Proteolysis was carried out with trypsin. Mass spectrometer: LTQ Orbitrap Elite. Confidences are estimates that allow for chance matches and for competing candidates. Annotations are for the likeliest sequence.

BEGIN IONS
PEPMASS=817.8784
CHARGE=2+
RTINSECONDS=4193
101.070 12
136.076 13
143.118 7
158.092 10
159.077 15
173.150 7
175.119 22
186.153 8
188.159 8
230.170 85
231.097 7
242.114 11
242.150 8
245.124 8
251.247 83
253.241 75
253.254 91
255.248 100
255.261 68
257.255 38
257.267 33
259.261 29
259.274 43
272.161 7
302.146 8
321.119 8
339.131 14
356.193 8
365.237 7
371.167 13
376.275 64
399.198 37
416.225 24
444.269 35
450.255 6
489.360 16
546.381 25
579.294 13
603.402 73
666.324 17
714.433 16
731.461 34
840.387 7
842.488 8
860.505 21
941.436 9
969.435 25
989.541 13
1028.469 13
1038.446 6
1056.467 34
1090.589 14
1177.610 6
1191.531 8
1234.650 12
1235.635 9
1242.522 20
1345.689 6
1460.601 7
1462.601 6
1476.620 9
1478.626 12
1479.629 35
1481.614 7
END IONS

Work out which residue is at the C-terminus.
The residue is arginine (R).

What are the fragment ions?
175.119 [y1 +R], 416.225 [y4 +PGS], 1242.522 [y12], 450.255 [b2 +[TMT6plex]-YG], 579.294 [b3 +E], 666.324 [b4 +S], 840.387 [b6 +SS], 969.435 [b7 +E], 1056.467 [b8 +S], 158.092 [y1-NH3], 245.124 [y2-NH3], 302.146 [y3-NH3], 399.198 [y4-NH3], 365.237 [a1], 941.436 [a7], 1028.469 [a8], 136.076 [immonium Y], 230.170 [whole tag]

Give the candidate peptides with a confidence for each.
[TMT6plex]-YGESSSESYPGSR (prob. 0.99)

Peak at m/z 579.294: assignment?
The ion at m/z 579.294 is b3, corresponding to the first 3 residues (YGE), charge 1+.

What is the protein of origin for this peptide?
Attractin/MKLN-like beta-propeller domain-containing protein (MGAL_10B049535, A0A8B6HK20), residues 368 to 380.

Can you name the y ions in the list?
y1, y4 and y12.